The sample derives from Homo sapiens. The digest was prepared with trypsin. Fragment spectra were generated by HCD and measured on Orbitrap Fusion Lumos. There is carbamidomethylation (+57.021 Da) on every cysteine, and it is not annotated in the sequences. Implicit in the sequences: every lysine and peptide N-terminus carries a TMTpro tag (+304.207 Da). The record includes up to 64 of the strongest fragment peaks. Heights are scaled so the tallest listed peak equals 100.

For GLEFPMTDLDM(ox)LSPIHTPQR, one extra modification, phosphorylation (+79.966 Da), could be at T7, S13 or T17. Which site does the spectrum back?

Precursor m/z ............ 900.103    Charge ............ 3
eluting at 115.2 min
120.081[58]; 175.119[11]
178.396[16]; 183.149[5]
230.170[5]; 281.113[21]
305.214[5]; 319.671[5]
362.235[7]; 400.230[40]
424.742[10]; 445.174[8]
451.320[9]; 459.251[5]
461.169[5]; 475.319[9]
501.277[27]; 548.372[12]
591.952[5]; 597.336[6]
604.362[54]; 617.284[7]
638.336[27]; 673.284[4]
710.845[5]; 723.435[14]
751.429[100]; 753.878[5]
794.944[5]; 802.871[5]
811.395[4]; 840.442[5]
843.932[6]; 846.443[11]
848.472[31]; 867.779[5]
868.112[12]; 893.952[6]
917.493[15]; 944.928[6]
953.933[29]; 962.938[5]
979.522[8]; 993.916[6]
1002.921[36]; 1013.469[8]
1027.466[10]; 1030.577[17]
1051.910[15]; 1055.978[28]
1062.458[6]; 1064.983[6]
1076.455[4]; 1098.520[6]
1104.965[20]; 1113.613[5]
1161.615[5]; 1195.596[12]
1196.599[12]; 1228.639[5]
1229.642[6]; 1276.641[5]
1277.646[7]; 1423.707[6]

The observation of y7++ at 424.742, y4 at 501.277 and y5 at 638.336 is consistent with S13 and inconsistent with T17. On the basis of b8 at 1195.596 and b10 at 1423.707, the site that fits is S13, not T7. The site of modification is S13; the peptide is GLEFPMTDLDM(ox)LS(ph)PIHTPQR.

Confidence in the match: high
What each peak is: 120.081 imm F; 175.119 y1; 305.214 tag ion; 319.671 y5++; 362.235 b1; 400.230 y3; 424.742 y7++; 445.174 internal PMTD; 459.251 y8-H3PO4++; 475.319 b2; 501.277 y4; 604.362 b3; 638.336 y5; 673.284 internal PMTDLD; 723.435 a4; 751.429 b4; 811.395 y14-H3PO4++; 917.493 y8-H3PO4; 979.522 b6; 1030.577 y9-H3PO4; 1195.596 b8; 1196.599 b8 isotope; 1423.707 b10